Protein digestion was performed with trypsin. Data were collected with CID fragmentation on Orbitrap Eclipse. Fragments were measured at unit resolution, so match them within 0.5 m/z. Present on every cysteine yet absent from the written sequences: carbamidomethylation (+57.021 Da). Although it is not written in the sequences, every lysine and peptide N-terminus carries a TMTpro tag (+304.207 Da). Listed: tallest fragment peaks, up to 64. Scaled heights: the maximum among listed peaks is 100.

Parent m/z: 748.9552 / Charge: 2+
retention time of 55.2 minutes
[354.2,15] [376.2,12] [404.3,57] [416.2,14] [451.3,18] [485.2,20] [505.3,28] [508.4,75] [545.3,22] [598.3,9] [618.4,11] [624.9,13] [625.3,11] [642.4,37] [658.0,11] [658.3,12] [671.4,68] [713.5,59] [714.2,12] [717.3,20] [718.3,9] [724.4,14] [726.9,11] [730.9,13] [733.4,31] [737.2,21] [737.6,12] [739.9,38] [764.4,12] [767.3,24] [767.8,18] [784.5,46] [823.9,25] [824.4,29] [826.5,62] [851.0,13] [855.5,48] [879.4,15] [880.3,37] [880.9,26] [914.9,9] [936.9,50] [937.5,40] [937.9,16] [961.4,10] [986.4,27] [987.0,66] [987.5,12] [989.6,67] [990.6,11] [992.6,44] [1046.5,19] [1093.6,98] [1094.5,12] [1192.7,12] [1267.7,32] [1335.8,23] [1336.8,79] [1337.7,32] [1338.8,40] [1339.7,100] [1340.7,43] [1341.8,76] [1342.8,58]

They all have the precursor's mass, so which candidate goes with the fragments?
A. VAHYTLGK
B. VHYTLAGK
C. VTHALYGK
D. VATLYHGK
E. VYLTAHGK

Option C. Matches among the b and y ions: 6 for A, 6 for B, 14 for C, 6 for D and 6 for E.

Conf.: 99%
Fragment assignments: y7+ (1093.6); y2+ (508.4); y3+ (671.4); b6+ (989.6); b5+ (826.5); b4+ (713.5); b1+ (404.3); y5+ (855.5); y4+ (784.5); y6+ (992.6); prec-H2O++ (739.9); b3+ (642.4); b2+ (505.3); b7+ (1046.5); y1+ (451.3); y7+ isotope (1094.5); b6+ isotope (990.6)